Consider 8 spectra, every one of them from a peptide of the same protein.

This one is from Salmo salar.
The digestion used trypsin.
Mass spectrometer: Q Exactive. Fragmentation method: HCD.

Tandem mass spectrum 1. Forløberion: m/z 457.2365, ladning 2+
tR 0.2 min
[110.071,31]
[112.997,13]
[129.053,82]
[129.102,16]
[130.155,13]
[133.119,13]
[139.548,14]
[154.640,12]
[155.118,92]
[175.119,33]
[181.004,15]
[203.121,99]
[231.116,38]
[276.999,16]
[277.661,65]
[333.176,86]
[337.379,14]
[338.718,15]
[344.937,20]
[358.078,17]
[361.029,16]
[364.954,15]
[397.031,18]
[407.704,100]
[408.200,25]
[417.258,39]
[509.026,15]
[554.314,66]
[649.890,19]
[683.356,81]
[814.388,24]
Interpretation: VMEHNKR (prob. 0.98)
Explained peaks:
ion	m/z
y1 +R	175.119
y3 +NK	417.258
y4 +H	554.314
y4^2+	277.661
y5 +E	683.356
y6 +M	814.388
y6^2+	407.704
b2 +VM	231.116
y5-18^2+	333.176
a2	203.121
imm(H)	110.071

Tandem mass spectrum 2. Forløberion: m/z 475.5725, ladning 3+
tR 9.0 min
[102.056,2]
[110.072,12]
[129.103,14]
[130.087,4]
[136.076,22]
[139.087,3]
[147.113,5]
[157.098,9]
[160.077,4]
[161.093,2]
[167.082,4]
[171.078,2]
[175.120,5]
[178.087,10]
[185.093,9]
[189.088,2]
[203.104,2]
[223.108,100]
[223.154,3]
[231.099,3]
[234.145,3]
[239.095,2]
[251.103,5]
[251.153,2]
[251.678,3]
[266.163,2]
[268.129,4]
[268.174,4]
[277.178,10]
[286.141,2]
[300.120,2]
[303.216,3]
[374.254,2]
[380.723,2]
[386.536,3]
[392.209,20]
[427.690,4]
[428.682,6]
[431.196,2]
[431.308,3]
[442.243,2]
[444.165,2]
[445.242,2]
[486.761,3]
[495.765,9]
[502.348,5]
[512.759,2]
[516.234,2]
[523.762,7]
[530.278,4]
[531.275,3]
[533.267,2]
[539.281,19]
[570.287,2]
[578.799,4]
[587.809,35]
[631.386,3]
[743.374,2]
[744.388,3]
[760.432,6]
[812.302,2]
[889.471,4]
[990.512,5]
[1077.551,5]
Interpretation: SYPSTEEEAKRK (prob. 0.99)
Explained peaks:
ion	m/z
y1 +K	147.113
y2 +R	303.216
y3 +K	431.308
y4 +A	502.348
y4^2+	251.678
y5 +E	631.386
y6 +E	760.432
y6^2+	380.723
y7 +E	889.471
y7^2+	445.242
y8 +T	990.512
y8^2+	495.765
y9 +S	1077.551
y9^2+	539.281
y10^2+ +P	587.809
y10^3+	392.209
b2 +SY	251.103
y1-18	129.103
y1-17	130.087
y8-18^2+	486.761
y9-18^2+	530.278
y10-18^2+	578.799
a2	223.108
internal-PS-28	157.098
internal-ST-28	161.093
internal-PS-18	167.082
internal-ST-18	171.078
internal-PS	185.093
internal-ST	189.088
internal-TE-28	203.104
internal-TE	231.099
internal-PST-18	268.129
internal-PST	286.141
imm(E)	102.056
imm(Y)	136.076

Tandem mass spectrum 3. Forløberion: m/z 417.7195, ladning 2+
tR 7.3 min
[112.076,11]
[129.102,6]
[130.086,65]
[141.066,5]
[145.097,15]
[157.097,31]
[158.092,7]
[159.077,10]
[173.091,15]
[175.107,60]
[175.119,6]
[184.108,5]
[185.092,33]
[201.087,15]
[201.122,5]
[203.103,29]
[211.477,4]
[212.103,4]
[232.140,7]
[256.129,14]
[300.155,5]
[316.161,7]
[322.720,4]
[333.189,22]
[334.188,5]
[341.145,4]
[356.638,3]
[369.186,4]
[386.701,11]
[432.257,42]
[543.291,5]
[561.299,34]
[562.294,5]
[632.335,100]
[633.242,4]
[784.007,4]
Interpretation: TTAEVTGR (prob. 0.99)
Explained peaks:
ion	m/z
y1 +R	175.119
y2 +G	232.140
y3 +T	333.189
y4 +V	432.257
y5 +E	561.299
y6 +A	632.335
b2 +TT	203.103
y1-17	158.092
y3-17	316.161
y5-18	543.291
b2-18	185.092
b3-18	256.129
a2	175.107
internal-TG-18	141.066
internal-TA-28	145.097
internal-TG	159.077
internal-TA	173.091
internal-AE	201.087
internal-VT	201.122
internal-AEV	300.155

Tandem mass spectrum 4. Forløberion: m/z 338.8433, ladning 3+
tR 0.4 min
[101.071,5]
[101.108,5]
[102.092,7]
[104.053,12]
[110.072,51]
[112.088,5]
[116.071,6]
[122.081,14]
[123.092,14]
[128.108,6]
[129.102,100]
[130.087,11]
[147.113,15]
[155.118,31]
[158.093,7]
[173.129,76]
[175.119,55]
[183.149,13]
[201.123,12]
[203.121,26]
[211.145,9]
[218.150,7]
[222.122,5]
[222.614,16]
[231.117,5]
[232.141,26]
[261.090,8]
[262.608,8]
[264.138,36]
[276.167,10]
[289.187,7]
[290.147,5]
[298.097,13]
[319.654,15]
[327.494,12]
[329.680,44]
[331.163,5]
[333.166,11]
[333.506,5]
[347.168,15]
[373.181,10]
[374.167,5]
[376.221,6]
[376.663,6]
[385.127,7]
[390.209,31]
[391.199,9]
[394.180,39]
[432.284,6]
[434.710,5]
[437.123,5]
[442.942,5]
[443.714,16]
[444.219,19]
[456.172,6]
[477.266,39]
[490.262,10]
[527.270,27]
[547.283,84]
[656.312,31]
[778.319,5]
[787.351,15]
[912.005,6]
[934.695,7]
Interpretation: KVMEHNTR (prob. 0.99)
Explained peaks:
ion	m/z
y1 +R	175.119
y2 +T	276.167
y3 +N	390.209
y4 +H	527.270
y4^2+	264.138
y5 +E	656.312
y6 +M	787.351
y6^2+	394.180
y7^2+ +V	443.714
y1-17	158.093
y3-17	373.181
y5-18^2+	319.654
y7-18^2+	434.710
b2-17	211.145
a1	101.108
prec-17^3+	333.166
imm(M)	104.053
imm(H)	110.072
imm(R-17)	112.088

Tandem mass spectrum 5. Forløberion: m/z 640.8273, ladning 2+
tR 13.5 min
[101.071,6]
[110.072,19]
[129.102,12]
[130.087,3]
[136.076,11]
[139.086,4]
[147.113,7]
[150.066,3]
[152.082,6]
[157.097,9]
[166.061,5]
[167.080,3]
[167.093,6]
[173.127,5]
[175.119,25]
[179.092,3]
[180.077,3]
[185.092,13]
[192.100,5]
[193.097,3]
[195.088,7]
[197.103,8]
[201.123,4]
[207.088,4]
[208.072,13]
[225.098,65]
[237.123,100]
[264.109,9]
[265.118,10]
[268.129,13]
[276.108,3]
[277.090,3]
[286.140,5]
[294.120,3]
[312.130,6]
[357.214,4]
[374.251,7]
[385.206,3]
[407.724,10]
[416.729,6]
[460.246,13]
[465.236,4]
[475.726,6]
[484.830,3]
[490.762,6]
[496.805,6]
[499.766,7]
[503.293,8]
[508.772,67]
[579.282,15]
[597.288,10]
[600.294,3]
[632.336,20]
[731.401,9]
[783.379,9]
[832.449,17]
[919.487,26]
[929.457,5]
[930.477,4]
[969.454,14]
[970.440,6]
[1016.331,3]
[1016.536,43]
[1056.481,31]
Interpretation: TYPSTVEEAKR (prob. 0.99)
Explained peaks:
ion	m/z
y1 +R	175.119
y3 +AK	374.251
y4 +E	503.293
y5 +E	632.336
y6 +V	731.401
y7 +T	832.449
y7^2+	416.729
y8 +S	919.487
y8^2+	460.246
y9 +P	1016.536
y9^2+	508.772
b2 +TY	265.118
y7-18^2+	407.724
y9-18^2+	499.766
a2	237.123
internal-PS-28	157.097
internal-PS-18	167.080
internal-TV-28	173.127
internal-PS	185.092
internal-TV	201.123
internal-PST-18	268.129
internal-PST	286.140
internal-PSTV	385.206
imm(Y)	136.076

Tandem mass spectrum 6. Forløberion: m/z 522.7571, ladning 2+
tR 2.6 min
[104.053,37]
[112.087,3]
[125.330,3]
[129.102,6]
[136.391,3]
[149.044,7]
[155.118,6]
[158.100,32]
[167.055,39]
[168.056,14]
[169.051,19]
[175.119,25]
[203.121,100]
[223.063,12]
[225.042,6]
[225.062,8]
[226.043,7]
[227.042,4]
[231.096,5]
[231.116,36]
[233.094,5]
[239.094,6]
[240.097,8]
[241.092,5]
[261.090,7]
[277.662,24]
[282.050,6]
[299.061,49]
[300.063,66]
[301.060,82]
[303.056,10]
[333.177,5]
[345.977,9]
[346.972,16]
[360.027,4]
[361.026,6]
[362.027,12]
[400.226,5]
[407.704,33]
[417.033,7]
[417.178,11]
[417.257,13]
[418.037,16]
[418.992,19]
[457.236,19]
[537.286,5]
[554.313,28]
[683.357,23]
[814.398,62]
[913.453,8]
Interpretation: MVMEHNKR (prob. 0.99)
Explained peaks:
ion	m/z
y1 +R	175.119
y3 +NK	417.257
y4 +H	554.313
y4^2+	277.662
y5 +E	683.357
y6 +M	814.398
y6^2+	407.704
y7^2+ +V	457.236
b2 +MV	231.116
y3-17	400.226
y4-17	537.286
y5-18^2+	333.177
a2	203.121
internal-ME-28	233.094
internal-ME	261.090
imm(M)	104.053
imm(R-17)	112.087

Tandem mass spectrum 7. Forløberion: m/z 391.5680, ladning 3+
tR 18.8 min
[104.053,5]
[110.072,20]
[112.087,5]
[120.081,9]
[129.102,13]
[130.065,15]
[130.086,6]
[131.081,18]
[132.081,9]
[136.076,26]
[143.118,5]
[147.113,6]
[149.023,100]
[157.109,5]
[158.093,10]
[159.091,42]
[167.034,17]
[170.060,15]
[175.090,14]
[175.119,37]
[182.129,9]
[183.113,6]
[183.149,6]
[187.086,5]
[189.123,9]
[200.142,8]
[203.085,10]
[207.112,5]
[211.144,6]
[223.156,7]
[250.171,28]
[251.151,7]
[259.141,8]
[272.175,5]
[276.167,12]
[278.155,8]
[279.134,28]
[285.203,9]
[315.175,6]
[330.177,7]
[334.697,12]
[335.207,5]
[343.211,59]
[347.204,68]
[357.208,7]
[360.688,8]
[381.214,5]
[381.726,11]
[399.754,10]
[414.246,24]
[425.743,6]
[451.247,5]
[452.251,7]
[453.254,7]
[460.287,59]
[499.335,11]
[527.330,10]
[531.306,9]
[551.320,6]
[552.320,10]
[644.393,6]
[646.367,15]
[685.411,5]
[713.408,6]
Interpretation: RKEIWLATR (prob. 0.99)
Explained peaks:
ion	m/z
y1 +R	175.119
y2 +T	276.167
y3 +A	347.204
y4 +L	460.287
y5 +W	646.367
b2 +RK	285.203
b3 +E	414.246
b4 +I	527.330
b5 +W	713.408
b5^2+	357.208
y1-18	157.109
y1-17	158.093
y2-17	259.141
y3-17	330.177
y5-17^2+	315.175
a4	499.335
a5	685.411
imm(R-17)	112.087
imm(W)	159.091

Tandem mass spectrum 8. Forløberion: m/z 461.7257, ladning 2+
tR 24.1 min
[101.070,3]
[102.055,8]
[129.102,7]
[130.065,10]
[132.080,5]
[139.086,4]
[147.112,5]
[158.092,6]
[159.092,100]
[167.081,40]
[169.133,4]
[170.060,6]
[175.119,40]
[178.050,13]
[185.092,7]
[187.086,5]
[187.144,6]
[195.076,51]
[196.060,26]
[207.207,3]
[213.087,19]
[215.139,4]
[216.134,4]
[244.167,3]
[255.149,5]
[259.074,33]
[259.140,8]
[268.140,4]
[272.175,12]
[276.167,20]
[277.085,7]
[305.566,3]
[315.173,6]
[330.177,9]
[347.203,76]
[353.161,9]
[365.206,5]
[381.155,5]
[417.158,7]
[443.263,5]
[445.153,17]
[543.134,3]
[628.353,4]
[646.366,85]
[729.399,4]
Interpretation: EM[Oxidation]WLATR (prob. 0.98)
Explained peaks:
ion	m/z
y1 +R	175.119
y2 +T	276.167
y3 +A	347.203
y5 +WL	646.366
b2 +EM[Oxidation]	277.085
y1-17	158.092
y2-17	259.140
y3-17	330.177
y4-17	443.263
y5-18	628.353
y5-17^2+	315.173
y6-64	729.399
b2-64	213.087
b2-18	259.074
b3-18	445.153
a1	102.055
imm(W)	159.092

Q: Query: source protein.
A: Cystein proteinase inhibitor protein salarin (salarin, Q70SU8).

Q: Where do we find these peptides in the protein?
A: SYPSTEEEAKRK (44-55), EMWLATR (56-62), KVMEHNTR (64-71), RKEIWLATR (133-141), VMEHNKR (144-150), TTAEVTGR (253-260), TYPSTVEEAKR (284-294), MVMEHNKR (304-311).

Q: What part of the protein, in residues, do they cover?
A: 70 of 342 amino acid residues (20%).